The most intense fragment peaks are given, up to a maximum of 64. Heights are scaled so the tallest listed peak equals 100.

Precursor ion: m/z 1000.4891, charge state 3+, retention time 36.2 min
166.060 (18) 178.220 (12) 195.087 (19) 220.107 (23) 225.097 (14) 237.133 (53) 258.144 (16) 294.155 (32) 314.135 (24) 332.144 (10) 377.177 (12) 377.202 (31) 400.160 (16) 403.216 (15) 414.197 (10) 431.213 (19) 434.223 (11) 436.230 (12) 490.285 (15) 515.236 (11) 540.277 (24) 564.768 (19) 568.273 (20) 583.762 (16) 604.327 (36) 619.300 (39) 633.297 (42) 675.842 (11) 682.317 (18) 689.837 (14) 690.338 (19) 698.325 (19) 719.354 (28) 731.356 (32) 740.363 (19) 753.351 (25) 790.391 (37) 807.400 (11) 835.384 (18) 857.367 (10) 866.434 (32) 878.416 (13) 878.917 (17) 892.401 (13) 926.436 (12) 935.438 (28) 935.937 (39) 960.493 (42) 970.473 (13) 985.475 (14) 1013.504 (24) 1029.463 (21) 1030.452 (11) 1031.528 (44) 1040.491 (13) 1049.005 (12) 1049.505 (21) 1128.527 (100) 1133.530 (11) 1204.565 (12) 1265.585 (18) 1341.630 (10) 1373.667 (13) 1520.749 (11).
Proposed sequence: VHGHHNAIFDHLTFENVAGIADNLTEK
Certainty: almost certain
Modifications: none
Formula: C133H199N39O41
Calculated monoisotopic mass: 2998.4686 Da
Precursor mass error: -7.7 ppm
Backbone bonds with an ion: 22 of 26
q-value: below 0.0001
Source protein: ATP synthase gamma chain (atpG, A5FL19)
Position in protein: 131-157
Residues the ladder does not order: V1-H2, F14-E15, T25-K27
Assignments: int. HG = 195.087, b2 = 237.133, y2-H2O = 258.144, b3 = 294.155, int. HGH = 332.144, b7^2 = 377.177, y3 = 377.202, int. FDH = 400.160, a4 = 403.216, int. ENVA = 414.197, b4 = 431.213, int. HNAI = 436.230, y4 = 490.285, a5 = 540.277, b10^2 = 564.768, b5 = 568.273, y5 = 604.327, b11^2 = 633.297, b6 = 682.317, b12^2 = 689.837, b12^2 iso1 = 690.338, y6 = 719.354, b13-H2O^2 = 731.356, b13^2 = 740.363, b7 = 753.351, y7 = 790.391, b8 = 866.434, b15^2 = 878.416, b15^2 iso1 = 878.917, b16-H2O^2 = 926.436, b16^2 = 935.438, b16^2 iso1 = 935.937, y9 = 960.493, y18-NH3^2 = 985.475, b9 = 1013.504, y10 = 1031.528, b19-NH3^2 = 1040.491, b19^2 = 1049.005, b19^2 iso1 = 1049.505, b10 = 1128.527, b11 = 1265.585, y14 = 1520.749

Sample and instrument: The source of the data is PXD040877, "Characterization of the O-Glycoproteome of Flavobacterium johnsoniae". The sample originates from Flavobacterium johnsoniae UW101. Sample conditions: strain: UW101; material: soluble fraction; extract: SDS-PAGE gel bands, trypsin digest. Digest: trypsin. The peptides were measured on Orbitrap Fusion Lumos.